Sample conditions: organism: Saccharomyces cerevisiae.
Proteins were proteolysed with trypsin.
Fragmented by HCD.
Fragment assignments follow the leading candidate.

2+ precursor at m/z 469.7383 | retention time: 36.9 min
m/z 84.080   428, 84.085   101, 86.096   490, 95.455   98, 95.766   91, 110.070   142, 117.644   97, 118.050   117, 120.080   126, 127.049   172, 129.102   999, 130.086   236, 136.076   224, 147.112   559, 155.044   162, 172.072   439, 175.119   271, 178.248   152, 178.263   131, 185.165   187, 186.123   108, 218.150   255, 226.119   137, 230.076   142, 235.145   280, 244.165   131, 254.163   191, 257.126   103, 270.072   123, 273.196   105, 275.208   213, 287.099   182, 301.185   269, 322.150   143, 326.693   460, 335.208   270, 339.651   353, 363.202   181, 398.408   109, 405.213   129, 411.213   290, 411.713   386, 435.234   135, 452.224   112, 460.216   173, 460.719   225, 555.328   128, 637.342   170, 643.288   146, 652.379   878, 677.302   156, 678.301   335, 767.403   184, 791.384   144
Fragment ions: y1+ = 147.112; y2+ = 218.150; y5+ = 555.328; y6+ = 652.379; y6++ = 326.693; y7+ = 767.403; b2+ = 172.072; b3+ = 287.099; y1-H2O+ = 129.102; y1-NH3+ = 130.086; b2-NH3+ = 155.044; b3-NH3+ = 270.072; int. PSH = 322.150; int. PSHI = 435.234; K-NH3 immonium = 84.080; L/I immonium = 86.096; H immonium = 110.070
Hits: {"GNDPSHIAK": "confident"}
Modified residues: none; Chemical formula: C39H63N13O14; Theoretical neutral mass: 937.4617 Da; Precursor mass error: +0.3 ppm; Matched intensity: 47%; Backbone bonds with an ion: 5 of 8; Precursor neutral mass: 937.462 Da; Specificity: one end was not made by the enzyme; Order not shown by the fragments: G1-N2, S5-I7